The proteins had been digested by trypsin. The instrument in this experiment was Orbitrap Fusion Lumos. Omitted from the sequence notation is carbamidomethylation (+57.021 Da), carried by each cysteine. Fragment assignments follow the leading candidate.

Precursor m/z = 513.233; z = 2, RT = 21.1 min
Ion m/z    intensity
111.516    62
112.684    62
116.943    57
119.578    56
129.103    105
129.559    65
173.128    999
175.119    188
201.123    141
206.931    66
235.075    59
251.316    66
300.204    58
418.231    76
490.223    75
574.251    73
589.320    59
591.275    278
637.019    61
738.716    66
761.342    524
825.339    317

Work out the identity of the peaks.
- a2, 173.128
- y7-CH4SO, 761.342
- y7, 825.339
- y5, 591.275
- y1, 175.119
- b2, 201.123
- y4, 490.223
- y5-NH3, 574.251
- internal SM[Oxidation], 235.075

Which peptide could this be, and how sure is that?
SISM[Oxidation]TEADR
Reliability: almost certain, 99%
Other candidates: n/a